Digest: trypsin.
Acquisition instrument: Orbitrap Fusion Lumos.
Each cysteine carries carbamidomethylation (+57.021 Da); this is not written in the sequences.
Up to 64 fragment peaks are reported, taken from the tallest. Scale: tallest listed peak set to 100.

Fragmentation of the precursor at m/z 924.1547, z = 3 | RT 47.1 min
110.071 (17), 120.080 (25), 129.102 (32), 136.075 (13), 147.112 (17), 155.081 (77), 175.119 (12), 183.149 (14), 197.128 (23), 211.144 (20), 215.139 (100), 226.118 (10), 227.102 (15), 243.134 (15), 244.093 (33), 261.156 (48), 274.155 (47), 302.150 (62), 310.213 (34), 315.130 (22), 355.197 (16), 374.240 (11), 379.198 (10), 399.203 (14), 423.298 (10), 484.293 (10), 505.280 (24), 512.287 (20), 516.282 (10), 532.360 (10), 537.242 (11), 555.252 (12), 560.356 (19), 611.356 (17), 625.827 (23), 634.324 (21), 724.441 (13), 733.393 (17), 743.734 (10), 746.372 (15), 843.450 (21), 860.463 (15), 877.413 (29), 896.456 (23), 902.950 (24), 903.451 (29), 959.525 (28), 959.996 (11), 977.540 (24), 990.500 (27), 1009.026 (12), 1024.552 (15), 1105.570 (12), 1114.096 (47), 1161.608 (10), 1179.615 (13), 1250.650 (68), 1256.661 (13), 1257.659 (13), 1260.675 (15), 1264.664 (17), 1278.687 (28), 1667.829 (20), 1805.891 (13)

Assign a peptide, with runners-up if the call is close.
* ELPGFPIVLHGSSSVPEKYVEMINK: 99%

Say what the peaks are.
- imm(H), 110.07
- imm(F), 120.08
- y1-H2O, 129.10
- imm(Y), 136.08
- y1, 147.11
- a2, 215.14
- b2, 243.13
- y2, 261.16
- PGF internal, 302.15
- PIV internal, 310.21
- PEK internal, 355.20
- y3, 374.24
- b4-H2O, 379.20
- PGFP internal, 399.20
- PIVL internal, 423.30
- y4, 505.28
- PGFPI internal, 512.29
- PIVLH internal, 560.36
- PGFPIV internal, 611.36
- y10++, 625.83
- y5, 634.32
- y6, 733.39
- PEKYVE internal, 746.37
- y23+++, 843.45
- y7, 896.46
- y16++, 902.95
- y16++ isotope, 903.45
- y18++, 1009.03
- y8, 1024.55
- y20++, 1114.10
- y10, 1250.65
- y23++, 1264.66
- y15, 1667.83